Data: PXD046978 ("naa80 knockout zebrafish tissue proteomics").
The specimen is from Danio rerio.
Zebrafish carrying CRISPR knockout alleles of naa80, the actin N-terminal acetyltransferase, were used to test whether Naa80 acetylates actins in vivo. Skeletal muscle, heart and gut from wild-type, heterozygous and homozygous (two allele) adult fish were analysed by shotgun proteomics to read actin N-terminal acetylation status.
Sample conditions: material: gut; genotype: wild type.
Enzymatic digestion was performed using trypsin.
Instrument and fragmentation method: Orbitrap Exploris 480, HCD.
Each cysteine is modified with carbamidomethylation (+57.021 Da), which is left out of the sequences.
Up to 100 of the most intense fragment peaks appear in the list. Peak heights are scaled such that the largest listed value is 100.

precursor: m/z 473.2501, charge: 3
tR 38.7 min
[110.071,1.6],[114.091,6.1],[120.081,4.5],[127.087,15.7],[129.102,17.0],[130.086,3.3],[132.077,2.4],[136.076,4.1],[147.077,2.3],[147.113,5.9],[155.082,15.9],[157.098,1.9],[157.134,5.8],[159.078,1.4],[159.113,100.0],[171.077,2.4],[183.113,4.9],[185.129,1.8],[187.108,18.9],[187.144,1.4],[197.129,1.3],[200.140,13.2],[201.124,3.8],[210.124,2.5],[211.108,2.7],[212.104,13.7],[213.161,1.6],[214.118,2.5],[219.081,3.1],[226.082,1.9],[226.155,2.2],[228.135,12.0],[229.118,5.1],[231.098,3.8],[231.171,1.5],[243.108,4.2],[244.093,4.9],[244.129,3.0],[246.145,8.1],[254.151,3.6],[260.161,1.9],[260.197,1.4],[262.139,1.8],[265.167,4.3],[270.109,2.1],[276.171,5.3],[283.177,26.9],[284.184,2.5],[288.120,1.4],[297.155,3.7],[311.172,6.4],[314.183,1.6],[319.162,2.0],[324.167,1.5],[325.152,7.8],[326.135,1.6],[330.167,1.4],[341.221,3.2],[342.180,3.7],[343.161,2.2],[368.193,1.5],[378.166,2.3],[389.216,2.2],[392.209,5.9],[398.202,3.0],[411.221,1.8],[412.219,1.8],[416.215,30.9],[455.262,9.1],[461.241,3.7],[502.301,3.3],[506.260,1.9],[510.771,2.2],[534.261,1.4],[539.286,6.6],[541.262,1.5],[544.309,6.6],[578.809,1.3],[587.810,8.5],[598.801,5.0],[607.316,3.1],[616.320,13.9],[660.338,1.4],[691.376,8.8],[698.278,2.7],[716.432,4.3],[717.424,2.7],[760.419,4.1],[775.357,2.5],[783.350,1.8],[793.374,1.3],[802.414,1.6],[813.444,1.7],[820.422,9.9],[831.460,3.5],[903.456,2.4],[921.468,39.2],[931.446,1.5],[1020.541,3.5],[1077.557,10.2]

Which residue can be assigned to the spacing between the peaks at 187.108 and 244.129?
With a residue mass of 57.021, glycine (G) matches the gap of 57.021.

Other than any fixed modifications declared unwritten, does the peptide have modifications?
None to report.

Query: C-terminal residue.
Lysine [K].

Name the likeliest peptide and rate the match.
SVGPGVTEFKPGDK (99%)

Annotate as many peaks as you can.
120.081 = immonium F | 127.087 = int(GP-CO) | 129.102 = y1-H2O | 130.086 = y1-NH3 | 147.113 = y1 | 155.082 = int(GP) | 157.098 = int(VG) | 159.113 = a2 | 183.113 = int(VT-H2O) | 187.108 = b2 | 201.124 = int(VT) | 212.104 = int(GPG) | 226.155 = int(KP) | 231.098 = int(TE) | 244.129 = b3 | 254.151 = int(VGP) | 262.139 = y2 | 270.109 = int(PGD) | 276.171 = int(FK) | 283.177 = int(KPG) | 311.172 = int(VGPG) | 319.162 = y3 | 330.167 = int(VTE) | 378.166 = int(TEF) | 392.209 = y11+++ | 398.202 = b5 | 416.215 = y4 | 461.241 = y8++ | 506.260 = int(TEFK) | 510.771 = y9++ | 539.286 = y10++ | 544.309 = y5 | 578.809 = b12++ | 587.810 = y11++ | 607.316 = y12-H2O++ | 616.320 = y12++ | 691.376 = y6 | 802.414 = y7-H2O | 820.422 = y7 | 903.456 = y8-H2O | 921.468 = y8 | 1020.541 = y9 | 1077.557 = y10